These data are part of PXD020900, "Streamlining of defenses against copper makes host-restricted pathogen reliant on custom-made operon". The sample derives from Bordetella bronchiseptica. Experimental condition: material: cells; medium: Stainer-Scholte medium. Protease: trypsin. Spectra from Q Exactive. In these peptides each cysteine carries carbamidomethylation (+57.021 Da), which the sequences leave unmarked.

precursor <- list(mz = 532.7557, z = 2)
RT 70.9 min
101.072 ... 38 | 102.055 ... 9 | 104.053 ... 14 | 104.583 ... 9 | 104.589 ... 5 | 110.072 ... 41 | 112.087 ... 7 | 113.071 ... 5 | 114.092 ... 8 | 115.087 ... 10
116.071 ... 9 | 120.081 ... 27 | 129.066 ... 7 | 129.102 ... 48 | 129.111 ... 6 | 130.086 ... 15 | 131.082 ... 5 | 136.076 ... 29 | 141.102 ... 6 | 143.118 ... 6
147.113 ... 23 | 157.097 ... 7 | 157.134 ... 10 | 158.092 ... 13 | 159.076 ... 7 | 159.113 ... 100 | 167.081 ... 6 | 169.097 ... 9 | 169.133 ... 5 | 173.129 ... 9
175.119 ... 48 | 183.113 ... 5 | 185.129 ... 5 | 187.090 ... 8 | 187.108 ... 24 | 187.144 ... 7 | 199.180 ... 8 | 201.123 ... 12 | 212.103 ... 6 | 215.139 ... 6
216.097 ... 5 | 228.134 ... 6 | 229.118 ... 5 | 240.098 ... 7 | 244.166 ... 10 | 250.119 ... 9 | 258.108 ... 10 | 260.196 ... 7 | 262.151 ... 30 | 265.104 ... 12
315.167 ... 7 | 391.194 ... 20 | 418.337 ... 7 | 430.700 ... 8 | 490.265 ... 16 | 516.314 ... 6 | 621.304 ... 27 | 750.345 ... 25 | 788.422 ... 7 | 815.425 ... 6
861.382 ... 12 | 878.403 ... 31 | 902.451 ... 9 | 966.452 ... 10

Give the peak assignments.
y1 +R (175.119), y2 +S (262.151), y3 +E (391.194), y4 +V (490.265), y5 +M (621.304), y6 +E (750.345), y7 +Q (878.403), b2 +SV (187.108), b3 +Q (315.167), y1-17 (158.092), y7-17 (861.382), y7-18^2 (430.700), b2-18 (169.097), a2 (159.113), internal VE-28 (201.123), internal VQ (228.134), internal VE (229.118), internal QE-18 (240.098), internal QE (258.108), imm. Q (101.072), imm. E (102.055), imm. M (104.053), imm. R-17 (112.087)

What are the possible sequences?
SVQEMVESR - 99%

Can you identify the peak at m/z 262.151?
The ion y2 accounts for m/z 262.151: the last 2 residues (SR), charge 1+.